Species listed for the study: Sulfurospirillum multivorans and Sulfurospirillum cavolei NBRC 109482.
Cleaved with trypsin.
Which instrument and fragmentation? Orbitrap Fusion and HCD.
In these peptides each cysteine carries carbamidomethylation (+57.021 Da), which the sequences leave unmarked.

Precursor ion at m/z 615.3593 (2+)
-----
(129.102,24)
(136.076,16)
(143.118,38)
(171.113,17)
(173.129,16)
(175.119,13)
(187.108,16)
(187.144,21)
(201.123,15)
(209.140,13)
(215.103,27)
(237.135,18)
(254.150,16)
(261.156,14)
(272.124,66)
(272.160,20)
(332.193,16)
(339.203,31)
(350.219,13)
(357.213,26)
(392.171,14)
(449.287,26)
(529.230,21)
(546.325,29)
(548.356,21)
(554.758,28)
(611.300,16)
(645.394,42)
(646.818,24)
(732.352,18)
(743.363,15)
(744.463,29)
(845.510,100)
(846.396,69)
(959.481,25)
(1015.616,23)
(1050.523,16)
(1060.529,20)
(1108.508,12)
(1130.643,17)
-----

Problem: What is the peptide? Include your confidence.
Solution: VDGITVVTLANK
Probability: 99%

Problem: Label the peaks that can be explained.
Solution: y1-H2O 129.10 | a2 187.11 | b2 215.10 | internal GIT-H2O 254.15 | y2 261.16 | b3 272.12 | internal GIT 272.16 | y3 332.19 | y5 546.33 | y6 645.39 | y7 744.46 | y8 845.51 | y10 1015.62 | y11 1130.64
Probable co-eluting peptide: HVIVVTGDGDGLAIGGNHTIHGCR, 4+, precursor 614.56. Ions: y1 175.12 | b2 237.14 | b3 350.22 | y3 392.17 | b4 449.29 | y4 529.23 | b5 548.36 | y6 743.36 | b11 1050.52 | y10 1108.51